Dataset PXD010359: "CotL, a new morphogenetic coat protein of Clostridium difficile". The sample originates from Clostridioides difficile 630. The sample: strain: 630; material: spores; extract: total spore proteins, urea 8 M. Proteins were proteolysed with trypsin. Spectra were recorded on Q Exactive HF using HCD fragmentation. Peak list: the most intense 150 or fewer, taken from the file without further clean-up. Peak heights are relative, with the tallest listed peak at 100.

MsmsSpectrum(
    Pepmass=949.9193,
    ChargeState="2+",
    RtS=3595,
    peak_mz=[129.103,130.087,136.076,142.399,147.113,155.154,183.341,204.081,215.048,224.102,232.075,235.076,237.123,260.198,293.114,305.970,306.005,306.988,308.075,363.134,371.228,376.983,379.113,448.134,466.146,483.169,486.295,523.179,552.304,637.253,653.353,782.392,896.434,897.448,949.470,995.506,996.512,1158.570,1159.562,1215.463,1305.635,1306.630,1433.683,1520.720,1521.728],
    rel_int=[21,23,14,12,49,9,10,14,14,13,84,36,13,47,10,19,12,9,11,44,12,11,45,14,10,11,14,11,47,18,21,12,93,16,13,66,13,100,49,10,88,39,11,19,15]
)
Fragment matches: 147.11 -> y1 | 260.20 -> y2 | 552.30 -> y4 | 653.35 -> y5 | 782.39 -> y6 | 896.43 -> y7 | 995.51 -> y8 | 1158.57 -> y9 | 1305.64 -> y10 | 1433.68 -> y11 | 1520.72 -> y12 | 232.08 -> b2 | 379.11 -> b3 | 466.15 -> b4 | 129.10 -> y1-H2O | 130.09 -> y1-NH3 | 371.23 -> y3-H2O | 448.13 -> b4-H2O | 204.08 -> a2 | 235.08 -> internal M(+15.99)S | 293.11 -> internal YE | 308.08 -> internal C(+57.02)M(+15.99) | 363.13 -> internal M(+15.99)SQ | 136.08 -> imm Y | 996.51 -> y8+i | 1306.63 -> y10+i | 1521.73 -> y12+i
Shortlist: {"AC(+57.02)M(+15.99)SQFYVNETYEIK": "99%"}
Chemical formula: C83H123N19O28S2 | Calculated monoisotopic mass: 1897.8226 Da | Backbone bonds with an ion: 12 of 14 | Precursor neutral mass: 1897.824 Da | Order not fixed by the main ion series: A1-C2, Y12-E13